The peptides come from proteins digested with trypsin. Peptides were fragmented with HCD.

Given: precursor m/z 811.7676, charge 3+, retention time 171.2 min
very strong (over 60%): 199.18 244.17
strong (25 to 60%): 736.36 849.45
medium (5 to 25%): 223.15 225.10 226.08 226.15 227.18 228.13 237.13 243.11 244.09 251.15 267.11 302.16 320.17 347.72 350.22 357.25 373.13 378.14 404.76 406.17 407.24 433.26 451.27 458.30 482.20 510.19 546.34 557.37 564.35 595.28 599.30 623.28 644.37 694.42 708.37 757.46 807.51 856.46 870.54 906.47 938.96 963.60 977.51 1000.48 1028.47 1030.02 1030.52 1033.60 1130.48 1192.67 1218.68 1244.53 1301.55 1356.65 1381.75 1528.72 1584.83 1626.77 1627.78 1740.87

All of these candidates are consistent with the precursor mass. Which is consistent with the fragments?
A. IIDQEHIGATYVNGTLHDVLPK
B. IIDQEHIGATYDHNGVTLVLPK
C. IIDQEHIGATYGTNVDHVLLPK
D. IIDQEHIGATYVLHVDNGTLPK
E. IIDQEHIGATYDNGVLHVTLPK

Which one? E, IIDQEHIGATYDNGVLHVTLPK.

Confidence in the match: confident, 99%
Fragment matches: [(199.18, "a2+"), (223.15, "internal-HI-CO"), (226.15, "y2-H2O+"), (227.18, "b2+"), (237.13, "internal-HV"), (244.09, "internal-DQ"), (244.17, "y2+"), (251.15, "internal-HI"), (267.11, "internal-EH"), (347.72, "y6++"), (350.22, "internal-VLH"), (357.25, "y3+"), (373.13, "internal-DQE"), (407.24, "internal-GVLH"), (451.27, "internal-LHVT"), (458.30, "y4+"), (510.19, "internal-DQEH"), (557.37, "y5+"), (599.30, "b5+"), (694.42, "y6+"), (708.37, "a6+"), (736.36, "b6+"), (807.51, "y7+"), (849.45, "b7+"), (906.47, "b8+"), (938.96, "b17++"), (963.60, "y9+"), (977.51, "b9+"), (1030.02, "b19-H2O++"), (1030.52, "b19-H2O++ isotope"), (1192.67, "y11+"), (1356.65, "b12+"), (1584.83, "y15+"), (1626.77, "b15+"), (1627.78, "b15+ isotope")]